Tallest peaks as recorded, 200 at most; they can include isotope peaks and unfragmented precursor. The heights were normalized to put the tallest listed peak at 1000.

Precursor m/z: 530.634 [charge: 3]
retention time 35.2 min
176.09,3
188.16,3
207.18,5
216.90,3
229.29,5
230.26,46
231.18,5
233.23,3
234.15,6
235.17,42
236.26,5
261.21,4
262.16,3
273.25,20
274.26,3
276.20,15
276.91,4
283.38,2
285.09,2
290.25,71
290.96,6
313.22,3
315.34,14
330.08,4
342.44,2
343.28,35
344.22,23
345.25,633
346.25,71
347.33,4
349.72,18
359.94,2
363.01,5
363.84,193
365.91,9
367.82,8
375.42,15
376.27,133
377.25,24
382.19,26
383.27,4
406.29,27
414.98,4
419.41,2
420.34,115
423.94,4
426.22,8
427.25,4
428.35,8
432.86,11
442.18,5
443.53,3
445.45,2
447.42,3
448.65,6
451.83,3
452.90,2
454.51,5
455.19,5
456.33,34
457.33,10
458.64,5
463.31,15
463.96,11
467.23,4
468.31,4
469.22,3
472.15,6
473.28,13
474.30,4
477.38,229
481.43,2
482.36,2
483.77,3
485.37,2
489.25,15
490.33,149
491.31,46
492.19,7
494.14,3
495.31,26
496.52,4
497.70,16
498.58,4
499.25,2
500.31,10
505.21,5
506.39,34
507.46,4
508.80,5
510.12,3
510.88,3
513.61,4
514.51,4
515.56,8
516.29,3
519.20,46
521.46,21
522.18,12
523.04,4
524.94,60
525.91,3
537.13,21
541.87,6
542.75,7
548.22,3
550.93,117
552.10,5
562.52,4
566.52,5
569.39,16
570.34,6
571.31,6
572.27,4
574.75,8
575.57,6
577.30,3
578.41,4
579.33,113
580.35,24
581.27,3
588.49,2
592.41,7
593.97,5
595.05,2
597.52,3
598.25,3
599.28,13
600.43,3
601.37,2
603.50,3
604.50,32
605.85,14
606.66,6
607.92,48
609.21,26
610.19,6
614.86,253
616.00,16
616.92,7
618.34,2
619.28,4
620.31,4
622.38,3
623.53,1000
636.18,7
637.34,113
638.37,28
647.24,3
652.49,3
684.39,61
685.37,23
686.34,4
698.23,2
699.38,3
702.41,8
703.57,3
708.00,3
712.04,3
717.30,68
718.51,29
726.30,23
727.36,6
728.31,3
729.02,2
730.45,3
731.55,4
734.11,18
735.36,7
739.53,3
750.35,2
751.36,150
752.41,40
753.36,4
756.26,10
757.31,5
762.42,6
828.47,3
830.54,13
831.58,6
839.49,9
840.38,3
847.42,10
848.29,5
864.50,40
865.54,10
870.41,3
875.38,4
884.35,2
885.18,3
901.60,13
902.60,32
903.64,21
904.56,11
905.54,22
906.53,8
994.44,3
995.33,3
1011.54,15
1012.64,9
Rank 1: [TMT6plex]-DPHFLNFNK[TMT6plex]
ID confidence: confident, 99%
Mods: a TMT 6/10/11-plex tag on the N-terminus and a TMT 6/10/11-plex tag on K9 | Formula: C69[13C]8H114N16[15N]2O18 | Bonds covered: 7 of 8 | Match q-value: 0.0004 | Protein: 1-phosphatidylinositol 4,5-bisphosphate phosphodiesterase eta-1 (PLCH1, Q4KWH8) | Protein positions: 1015-1023 | Neutral mass: 1588.880 Da
Peak assignments:
- 376.27: y1
- 490.33: y2
- 637.34: y3
- 751.36: y4
- 864.50: y5
- 506.39: y6 2+
- 623.53: y8 2+
- 345.25: b1
- 579.33: b3
- 290.25: b3 2+
- 726.30: b4
- 363.84: b4 2+
- 420.34: b5 2+
- 477.38: b6 2+
- 550.93: b7 2+
- 607.92: b8 2+
- 377.25: y1 isotope
- 491.31: y2 isotope
- 580.35: b3 isotope
- 638.37: y3 isotope
- 727.36: b4 isotope
- 752.41: y4 isotope
- 865.54: y5 isotope

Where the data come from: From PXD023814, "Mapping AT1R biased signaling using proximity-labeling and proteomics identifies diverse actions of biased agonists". This one is from Homo sapiens. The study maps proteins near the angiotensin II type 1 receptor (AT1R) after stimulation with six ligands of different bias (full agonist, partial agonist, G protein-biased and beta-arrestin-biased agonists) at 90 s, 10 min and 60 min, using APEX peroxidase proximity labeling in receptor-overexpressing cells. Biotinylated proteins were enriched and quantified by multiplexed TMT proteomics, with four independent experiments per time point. The sample: material: cells (streptavidin-enriched proximity-labeled proteins); genotype: doxycycline-inducible AT1R-APEX overexpression; extract: biotin-streptavidin enrichment; method: TMT multiplexed labeling, Orbitrap. Proteins were digested with trypsin. Fragmentation was done with CID. Fragments were measured at unit resolution, so match them within 0.5 m/z.